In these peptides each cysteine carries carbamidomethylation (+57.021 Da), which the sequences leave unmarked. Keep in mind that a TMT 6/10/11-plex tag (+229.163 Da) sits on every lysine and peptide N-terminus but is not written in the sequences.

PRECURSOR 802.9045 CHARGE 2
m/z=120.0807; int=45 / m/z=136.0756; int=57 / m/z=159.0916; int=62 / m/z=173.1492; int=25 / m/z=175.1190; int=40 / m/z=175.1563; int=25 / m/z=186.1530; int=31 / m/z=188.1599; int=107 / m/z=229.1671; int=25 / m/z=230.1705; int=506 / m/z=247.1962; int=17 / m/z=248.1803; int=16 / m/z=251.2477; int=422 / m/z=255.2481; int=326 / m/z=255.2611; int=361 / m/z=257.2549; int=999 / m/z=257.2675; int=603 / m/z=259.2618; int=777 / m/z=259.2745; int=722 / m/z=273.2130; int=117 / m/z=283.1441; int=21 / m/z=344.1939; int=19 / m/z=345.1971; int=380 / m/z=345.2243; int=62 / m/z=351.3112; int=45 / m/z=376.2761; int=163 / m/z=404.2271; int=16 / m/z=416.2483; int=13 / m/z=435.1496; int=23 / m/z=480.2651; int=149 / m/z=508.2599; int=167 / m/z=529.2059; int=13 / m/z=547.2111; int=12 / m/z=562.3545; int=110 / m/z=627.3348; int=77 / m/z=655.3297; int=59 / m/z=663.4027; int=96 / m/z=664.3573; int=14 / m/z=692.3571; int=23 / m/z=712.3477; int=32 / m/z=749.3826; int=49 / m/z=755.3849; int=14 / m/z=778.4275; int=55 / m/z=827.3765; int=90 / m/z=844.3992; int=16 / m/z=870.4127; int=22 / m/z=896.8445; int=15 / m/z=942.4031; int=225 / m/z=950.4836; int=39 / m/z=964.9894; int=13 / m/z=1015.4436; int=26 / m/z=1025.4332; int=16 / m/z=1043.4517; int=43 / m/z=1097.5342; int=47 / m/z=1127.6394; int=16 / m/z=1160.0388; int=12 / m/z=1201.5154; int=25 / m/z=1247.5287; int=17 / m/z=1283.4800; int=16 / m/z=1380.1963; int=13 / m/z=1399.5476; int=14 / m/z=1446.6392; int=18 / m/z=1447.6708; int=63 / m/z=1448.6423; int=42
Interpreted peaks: {"230.1705": "whole tag", "345.1971": "b(1)", "942.4031": "b(6)", "508.2599": "b(2)", "376.2761": "y(1)", "480.2651": "a(2)", "562.3545": "y(2)", "663.4027": "y(3)", "827.3765": "b(5)", "627.3348": "a(3)", "159.0916": "imm(W)", "655.3297": "b(3)", "136.0756": "imm(Y)", "778.4275": "y(4)", "120.0807": "imm(F)", "1043.4517": "b(7)", "950.4836": "y(6)", "712.3477": "b(4)", "435.1496": "internal FGDD", "1025.4332": "b(7)-H2O"}
Candidates:
1) DYFGDDTWK (0.99)
Modifications: only the fixed ones
Monoisotopic mass: 1603.7924 Da
Error: +1.3 ppm
Matched intensity: 31%
Backbone bonds with an ion: 8 of 8
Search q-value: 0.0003
Protein match: VWFD domain-containing protein (MGAL_10B075027, A0A8B6DL53)
Position in protein: 1608-1616
Organism: Mytilus galloprovincialis
Order not fixed by the main ion series: none

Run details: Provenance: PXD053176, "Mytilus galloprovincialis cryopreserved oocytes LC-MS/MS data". Organism of origin: Mytilus galloprovincialis. Sample conditions: material: oocytes; multiplexed conditions: seawater control, DMSO 1.5 M, ethylene glycol 1.5 M, each cryoprotectant with flash freezing or monitored slow freezing; fraction: 4. The enzyme used for digestion was trypsin. The measurements were made on LTQ Orbitrap Elite.